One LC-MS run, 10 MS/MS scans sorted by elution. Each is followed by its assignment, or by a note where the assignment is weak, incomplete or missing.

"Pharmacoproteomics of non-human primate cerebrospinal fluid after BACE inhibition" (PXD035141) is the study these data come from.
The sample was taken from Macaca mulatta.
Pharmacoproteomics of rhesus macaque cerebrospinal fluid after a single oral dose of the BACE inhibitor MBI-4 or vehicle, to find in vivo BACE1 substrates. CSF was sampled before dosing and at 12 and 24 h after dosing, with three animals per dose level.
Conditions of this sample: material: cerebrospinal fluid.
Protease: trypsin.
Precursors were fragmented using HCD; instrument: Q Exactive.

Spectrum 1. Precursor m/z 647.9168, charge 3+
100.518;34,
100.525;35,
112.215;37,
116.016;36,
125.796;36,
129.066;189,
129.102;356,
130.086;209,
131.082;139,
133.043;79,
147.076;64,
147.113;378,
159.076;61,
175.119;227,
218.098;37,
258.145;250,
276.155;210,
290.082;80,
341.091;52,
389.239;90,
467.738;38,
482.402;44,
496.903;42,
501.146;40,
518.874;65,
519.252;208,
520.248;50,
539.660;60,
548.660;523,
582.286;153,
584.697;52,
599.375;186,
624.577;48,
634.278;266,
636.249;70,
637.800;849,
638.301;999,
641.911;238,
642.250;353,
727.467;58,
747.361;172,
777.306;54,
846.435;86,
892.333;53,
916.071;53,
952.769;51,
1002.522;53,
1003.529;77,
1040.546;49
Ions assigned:
ion	m/z
a2	131.082
b2	159.076
y1	175.119
y4	519.252
b10²⁺	548.660
y5	634.278
precursor-H2O³⁺	641.911
precursor-H2O³⁺+i	642.250
y6	747.361
y13²⁺	777.306
y7	846.435
y15²⁺	892.333
Peptide call: ASDDSNEHSDVIDSQER and a calcium ion in place of two protons (+37.947 Da), position not fixed by the fragments
Conf.: 40%
Other possibilities: none of these (60%)

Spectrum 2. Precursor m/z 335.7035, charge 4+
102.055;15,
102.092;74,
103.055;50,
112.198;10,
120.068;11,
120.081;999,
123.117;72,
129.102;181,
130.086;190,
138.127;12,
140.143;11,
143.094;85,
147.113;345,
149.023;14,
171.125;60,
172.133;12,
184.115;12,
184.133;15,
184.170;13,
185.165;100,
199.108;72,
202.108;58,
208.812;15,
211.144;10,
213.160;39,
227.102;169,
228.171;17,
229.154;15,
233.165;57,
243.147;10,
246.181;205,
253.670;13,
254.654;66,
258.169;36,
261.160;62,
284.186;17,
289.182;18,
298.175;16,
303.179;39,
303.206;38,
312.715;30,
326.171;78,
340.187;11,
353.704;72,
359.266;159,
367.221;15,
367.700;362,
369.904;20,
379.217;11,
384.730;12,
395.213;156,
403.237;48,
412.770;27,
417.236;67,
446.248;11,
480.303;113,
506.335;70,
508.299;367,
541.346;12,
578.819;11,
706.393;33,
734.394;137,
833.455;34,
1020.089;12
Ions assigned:
ion	m/z
imm(E)	102.055
imm(F)	120.081
y1-H2O	129.102
y1-NH3	130.086
y1	147.113
LV-CO internal	185.165
PE-CO internal	199.108
LP internal	211.144
LV internal	213.160
PE internal	227.102
y2-H2O	228.171
y2-NH3	229.154
FL-CO internal	233.165
y2	246.181
y4²⁺	253.670
b4²⁺	254.654
FL internal	261.160
b5²⁺	303.179
y5²⁺	303.206
PEV internal	326.171
LPE internal	340.187
y3	359.266
a3	367.221
b6²⁺	367.700
b3	395.213
b7²⁺	417.236
a4	480.303
y4	506.335
b4	508.299
b6	734.394
b7	833.455
Peptide call: RTHLPEVFLVK with an M+1 precursor
Conf.: 99%
Modified residues: none; Calculated monoisotopic mass: 1337.7820 Da; Explained intensity: 82%; Source protein: Vitamin D-binding protein (GC, F6WR51); Residues: 369-379; Order not shown by the fragments: R1-H3

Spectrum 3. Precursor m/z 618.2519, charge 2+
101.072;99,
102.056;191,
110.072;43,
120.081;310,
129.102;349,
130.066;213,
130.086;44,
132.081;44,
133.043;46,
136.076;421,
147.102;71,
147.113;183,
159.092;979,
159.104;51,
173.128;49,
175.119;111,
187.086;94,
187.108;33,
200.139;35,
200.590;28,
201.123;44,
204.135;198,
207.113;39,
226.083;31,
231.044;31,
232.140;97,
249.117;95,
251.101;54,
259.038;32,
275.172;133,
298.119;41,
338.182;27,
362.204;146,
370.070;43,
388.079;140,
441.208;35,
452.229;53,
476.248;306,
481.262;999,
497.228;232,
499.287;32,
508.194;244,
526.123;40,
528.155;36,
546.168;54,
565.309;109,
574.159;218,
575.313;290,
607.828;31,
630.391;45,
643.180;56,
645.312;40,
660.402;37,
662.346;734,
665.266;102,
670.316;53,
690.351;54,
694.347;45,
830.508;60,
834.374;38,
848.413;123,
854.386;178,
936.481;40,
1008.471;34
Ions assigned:
ion	m/z
imm(E)	102.056
y1-H2O	129.102
y1-NH3	130.086
y1	147.113
imm(W)	159.092
y2-NH3	187.108
y2	204.135
a2	231.044
b2	259.038
y3	275.172
y4	362.204
b3-H2O	370.070
b3	388.079
y5	476.248
a4	546.168
b4	574.159
y6	575.313
b5-H2O	643.180
y7-NH3	645.312
y7	662.346
Peptide call: C[Pyro-carbamidomethyl]DEWSVNSAGK
Conf.: 75%
Other possibilities: none of these (25%)

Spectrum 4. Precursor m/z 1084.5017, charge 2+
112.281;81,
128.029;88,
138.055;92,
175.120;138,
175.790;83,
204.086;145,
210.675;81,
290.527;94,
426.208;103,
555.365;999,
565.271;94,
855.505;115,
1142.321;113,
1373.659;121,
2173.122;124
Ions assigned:
ion	m/z
y1	175.120
y5	555.365
y8	855.505
y12	1373.659
Peptide call: LGSFSWDNC[Carbamidomethyl]DEGKDPAVIR with an M+2 precursor
Conf.: 60%
Other possibilities: none of these (40%)

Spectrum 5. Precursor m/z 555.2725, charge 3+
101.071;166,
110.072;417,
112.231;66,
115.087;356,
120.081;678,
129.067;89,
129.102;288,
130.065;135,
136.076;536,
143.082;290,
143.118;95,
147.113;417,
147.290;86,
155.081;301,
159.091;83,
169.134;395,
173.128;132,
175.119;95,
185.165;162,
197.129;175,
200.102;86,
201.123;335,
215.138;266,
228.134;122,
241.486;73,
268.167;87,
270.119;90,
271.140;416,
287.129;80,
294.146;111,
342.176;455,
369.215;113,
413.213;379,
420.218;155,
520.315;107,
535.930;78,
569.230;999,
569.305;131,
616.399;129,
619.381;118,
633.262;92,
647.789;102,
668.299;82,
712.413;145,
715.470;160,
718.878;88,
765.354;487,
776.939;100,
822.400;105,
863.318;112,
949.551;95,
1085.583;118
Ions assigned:
ion	m/z
imm(Q)	101.071
imm(H)	110.072
a1	115.087
b1	143.082
AVG internal	228.134
APV internal	268.167
y2	270.119
b2	271.140
b3	342.176
TAPV internal	369.215
b4	413.213
y5	569.230
b6	569.305
y6	668.299
y7	765.354
Peptide call: [Carbamyl]-VQAAVGASTAPVPSDNH
Conf.: 90%
Modified residues: carbamylation on the N-terminus; Calculated monoisotopic mass: 1662.7962 Da; Explained intensity: 42%; Source protein: Apolipoprotein E (APOE, Q28502); Residues: 279-295; Order not shown by the fragments: V5-G6, A7-A10, P13-D15, N16-H17

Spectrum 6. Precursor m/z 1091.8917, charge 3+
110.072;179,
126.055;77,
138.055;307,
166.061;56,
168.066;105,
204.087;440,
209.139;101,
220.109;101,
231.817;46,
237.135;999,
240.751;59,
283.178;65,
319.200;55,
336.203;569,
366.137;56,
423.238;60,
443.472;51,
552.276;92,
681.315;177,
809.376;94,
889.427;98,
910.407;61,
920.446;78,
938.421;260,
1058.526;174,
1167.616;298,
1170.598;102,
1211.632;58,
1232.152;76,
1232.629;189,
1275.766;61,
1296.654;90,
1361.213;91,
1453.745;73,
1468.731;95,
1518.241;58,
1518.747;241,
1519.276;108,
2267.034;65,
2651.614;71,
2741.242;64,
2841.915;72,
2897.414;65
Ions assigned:
ion	m/z
imm(H)	110.072
a2	209.139
b2	237.135
GPK internal	283.178
y3	319.200
b3	336.203
b4	423.238
b5	552.276
b6	681.315
b8	809.376
y9	889.427
b9	938.421
y23²⁺	1167.616
y12	1170.598
y24²⁺	1232.152
y29²⁺	1468.731
y30²⁺	1518.241
b30-H2O²⁺	1518.747
Peptide call: VHVSEEGAEPEAMLQVLGPKPALPAGTEDTAK with an M+2 precursor
Conf.: 90%
Modified residues: none; Calculated monoisotopic mass: 3270.6442 Da; Explained intensity: 58%; Order not shown by the fragments: V1-H2, G7-A8, P10-K20, P21-L23, P24-D29, T30-K32

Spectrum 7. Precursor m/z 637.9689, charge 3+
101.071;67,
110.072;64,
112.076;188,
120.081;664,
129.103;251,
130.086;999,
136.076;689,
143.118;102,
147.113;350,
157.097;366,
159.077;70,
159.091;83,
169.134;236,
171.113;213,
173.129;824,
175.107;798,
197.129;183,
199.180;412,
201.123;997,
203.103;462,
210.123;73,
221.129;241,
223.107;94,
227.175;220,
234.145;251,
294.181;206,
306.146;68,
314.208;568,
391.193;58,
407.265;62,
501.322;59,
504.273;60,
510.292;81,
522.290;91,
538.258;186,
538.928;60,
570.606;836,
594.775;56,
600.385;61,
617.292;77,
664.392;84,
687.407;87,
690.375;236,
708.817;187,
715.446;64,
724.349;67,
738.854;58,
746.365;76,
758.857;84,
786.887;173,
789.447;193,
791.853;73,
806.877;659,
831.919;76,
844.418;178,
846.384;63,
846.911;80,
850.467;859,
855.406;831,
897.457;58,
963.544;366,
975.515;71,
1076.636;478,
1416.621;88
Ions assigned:
ion	m/z
imm(F)	120.081
y1-H2O	129.103
y1-NH3	130.086
imm(Y)	136.076
y1	147.113
a2	175.107
b2	203.103
y2	234.145
PPV internal	294.181
PPVL internal	407.265
y4	510.292
y14³⁺	538.258
y15³⁺	570.606
y12²⁺	708.817
b7	746.365
y14²⁺	806.877
y15²⁺	855.406
y12	1416.621
Peptide call: TTPPVLDSDGSYFLYSK with a sodium ion in place of a proton (+21.982 Da); the site is not settled
Conf.: 40%
Other possibilities: none of these (60%)

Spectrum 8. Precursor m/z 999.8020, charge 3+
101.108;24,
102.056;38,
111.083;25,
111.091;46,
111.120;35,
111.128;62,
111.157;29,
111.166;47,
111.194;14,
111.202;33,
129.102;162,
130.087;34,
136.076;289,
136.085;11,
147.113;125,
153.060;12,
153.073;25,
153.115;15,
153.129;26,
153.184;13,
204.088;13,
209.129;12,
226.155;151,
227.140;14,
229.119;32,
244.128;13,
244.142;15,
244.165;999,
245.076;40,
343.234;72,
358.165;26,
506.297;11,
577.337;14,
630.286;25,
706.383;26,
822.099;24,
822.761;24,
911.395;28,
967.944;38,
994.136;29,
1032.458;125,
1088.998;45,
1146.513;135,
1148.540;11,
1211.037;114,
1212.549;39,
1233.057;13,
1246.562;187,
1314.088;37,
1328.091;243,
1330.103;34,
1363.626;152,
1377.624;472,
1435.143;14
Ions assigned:
ion	m/z
imm(K)	101.108
imm(E)	102.056
y1-H2O	129.102
y1-NH3	130.087
imm(Y)	136.076
y1	147.113
y2-H2O	226.155
y2-NH3	227.140
LD internal	229.119
y2	244.165
DE internal	245.076
y3	343.234
y4	506.297
y5	577.337
b10²⁺	630.286
y6	706.383
b15²⁺	911.395
b16²⁺	967.944
precursor-NH3³⁺	994.136
b17²⁺	1032.458
b18²⁺	1088.998
b19²⁺	1146.513
b20²⁺	1211.037
b21²⁺	1246.562
b22²⁺	1328.091
b23²⁺	1377.624
Peptide call: C[Pyro-carbamidomethyl]C[Carbamidomethyl]TESLVNRRPC[Carbamidomethyl]FSALELDEAYVPK
Conf.: 35%
Other possibilities: none of these (65%)

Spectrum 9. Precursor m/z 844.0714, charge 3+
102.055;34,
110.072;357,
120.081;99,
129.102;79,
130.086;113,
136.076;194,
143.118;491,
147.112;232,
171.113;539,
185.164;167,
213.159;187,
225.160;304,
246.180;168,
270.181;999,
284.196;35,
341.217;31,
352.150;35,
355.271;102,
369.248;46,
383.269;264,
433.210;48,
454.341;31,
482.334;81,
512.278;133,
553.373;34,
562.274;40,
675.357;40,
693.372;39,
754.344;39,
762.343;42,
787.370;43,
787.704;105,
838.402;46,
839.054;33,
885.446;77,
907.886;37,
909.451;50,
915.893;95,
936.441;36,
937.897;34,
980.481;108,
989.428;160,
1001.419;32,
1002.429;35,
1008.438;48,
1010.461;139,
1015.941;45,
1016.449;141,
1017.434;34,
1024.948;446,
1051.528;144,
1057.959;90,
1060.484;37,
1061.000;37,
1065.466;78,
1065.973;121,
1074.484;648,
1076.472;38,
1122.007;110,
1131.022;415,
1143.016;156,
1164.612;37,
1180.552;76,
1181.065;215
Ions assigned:
ion	m/z
imm(E)	102.055
imm(H)	110.072
imm(F)	120.081
y1-H2O	129.102
y1-NH3	130.086
imm(Y)	136.076
a2	143.118
y1	147.112
b2	171.113
LV-CO internal	185.164
LV internal	213.159
y2	246.180
b3	270.181
LVA internal	284.196
a4	355.271
b4	383.269
a5	454.341
b5	482.334
y4	512.278
b6	553.373
y19³⁺	787.370
y19³⁺+i	787.704
precursor-NH3³⁺	838.402
y14²⁺	915.893
y15²⁺	989.428
y16-H2O²⁺	1015.941
y16²⁺	1024.948
y17-H2O²⁺	1065.466
y17-NH3²⁺	1065.973
y17²⁺	1074.484
y18-H2O²⁺	1122.007
y18²⁺	1131.022
b19²⁺	1143.016
y19²⁺	1180.552
Peptide call: GLVLVAFSQYLQQC[Carbamidomethyl]PFEEHVK with a calcium ion in place of two protons (+37.947 Da) (unlocalised)
Conf.: 40%
Other possibilities: none of these (60%)

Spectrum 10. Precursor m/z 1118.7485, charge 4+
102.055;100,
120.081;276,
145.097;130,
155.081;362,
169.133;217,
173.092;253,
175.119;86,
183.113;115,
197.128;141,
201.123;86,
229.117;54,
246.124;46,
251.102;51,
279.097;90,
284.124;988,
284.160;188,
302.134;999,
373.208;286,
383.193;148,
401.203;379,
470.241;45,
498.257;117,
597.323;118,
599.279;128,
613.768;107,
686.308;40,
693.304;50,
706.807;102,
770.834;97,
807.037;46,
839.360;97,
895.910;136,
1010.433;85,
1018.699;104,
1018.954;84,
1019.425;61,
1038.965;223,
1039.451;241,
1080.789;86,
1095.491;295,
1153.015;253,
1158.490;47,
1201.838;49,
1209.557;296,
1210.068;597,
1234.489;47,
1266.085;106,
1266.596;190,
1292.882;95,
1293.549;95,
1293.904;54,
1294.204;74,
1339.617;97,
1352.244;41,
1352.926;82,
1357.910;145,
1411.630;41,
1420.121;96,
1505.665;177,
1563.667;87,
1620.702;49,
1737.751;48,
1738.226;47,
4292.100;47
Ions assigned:
ion	m/z
imm(E)	102.055
imm(F)	120.081
a2	145.097
b2-H2O	155.081
VP-CO internal	169.133
b2	173.092
y1	175.119
VP internal	197.128
EV-CO internal	201.123
EV internal	229.117
b3-H2O	284.124
PVS internal	284.160
b3	302.134
a4	373.208
b4-H2O	383.193
b4	401.203
PVSW internal	470.241
b5	498.257
b6	597.323
PVSWE internal	599.279
y10²⁺	613.768
PVSWES internal	686.308
y11²⁺	706.807
y12²⁺	770.834
y13²⁺	839.360
y14²⁺	895.910
y16²⁺	1010.433
y17²⁺	1038.965
y18²⁺	1095.491
y19²⁺	1153.015
y29³⁺	1158.490
y20²⁺	1209.557
y20²⁺+i	1210.068
y21²⁺	1266.085
y21²⁺+i	1266.596
y22²⁺	1339.617
y34³⁺	1357.910
y25²⁺	1505.665
Peptide call: ATEVPVSWESFNN[Deamidated]GDC[Carbamidomethyl]FILDLGNDIHQWC[Carbamidomethyl]GSNSNRFER
Conf.: 75%
Other possibilities: ATEVPVSWESFN[Deamidated]NGDC[Carbamidomethyl]FILDLGNDIHQWC[Carbamidomethyl]GSNSNRFER (10%); none of these (15%)
The site of the modification is ambiguous.